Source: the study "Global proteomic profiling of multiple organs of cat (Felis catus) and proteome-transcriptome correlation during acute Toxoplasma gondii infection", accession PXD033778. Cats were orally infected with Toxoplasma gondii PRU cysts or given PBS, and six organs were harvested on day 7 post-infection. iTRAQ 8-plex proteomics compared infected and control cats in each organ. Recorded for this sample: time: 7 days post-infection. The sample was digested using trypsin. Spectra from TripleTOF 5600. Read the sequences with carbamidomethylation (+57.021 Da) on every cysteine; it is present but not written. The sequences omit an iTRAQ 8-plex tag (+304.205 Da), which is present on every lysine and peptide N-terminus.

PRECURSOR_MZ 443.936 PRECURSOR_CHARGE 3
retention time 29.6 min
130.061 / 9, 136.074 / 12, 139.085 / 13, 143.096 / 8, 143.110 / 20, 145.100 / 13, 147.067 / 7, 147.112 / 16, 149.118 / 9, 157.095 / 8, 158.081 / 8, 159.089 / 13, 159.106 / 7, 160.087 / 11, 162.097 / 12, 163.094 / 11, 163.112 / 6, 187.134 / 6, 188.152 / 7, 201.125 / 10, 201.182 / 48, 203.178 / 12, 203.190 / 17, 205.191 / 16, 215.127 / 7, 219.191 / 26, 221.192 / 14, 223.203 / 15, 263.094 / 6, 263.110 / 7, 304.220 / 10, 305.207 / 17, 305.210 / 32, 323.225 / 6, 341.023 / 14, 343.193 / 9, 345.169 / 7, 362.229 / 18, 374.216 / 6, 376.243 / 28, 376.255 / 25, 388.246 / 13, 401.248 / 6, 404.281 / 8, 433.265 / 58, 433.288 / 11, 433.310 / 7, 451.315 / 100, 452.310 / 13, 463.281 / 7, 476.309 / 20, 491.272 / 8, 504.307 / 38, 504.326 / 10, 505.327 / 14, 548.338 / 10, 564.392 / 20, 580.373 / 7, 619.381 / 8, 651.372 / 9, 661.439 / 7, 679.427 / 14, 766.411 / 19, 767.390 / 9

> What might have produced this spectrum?
AGAFDLK
Reliability: 98%
Other contenders: nothing close

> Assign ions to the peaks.
ion	m/z
y1	451.32
b2	433.27
b3	504.31
cleaved tag	305.21
b1	376.26
y2	564.39
a3	476.31
b5	766.41
y3	679.43
b4	651.37

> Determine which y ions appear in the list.
y1, y2 and y3.

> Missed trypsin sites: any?
Missed sites: 0.

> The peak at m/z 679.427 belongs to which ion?
The m/z 679.427 peak is y3, meaning the last 3 residues (DLK), charge 1+.

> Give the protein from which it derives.
Delta-aminolevulinic acid dehydratase (ALAD, A0ABI7XYL0), residues 291 to 297.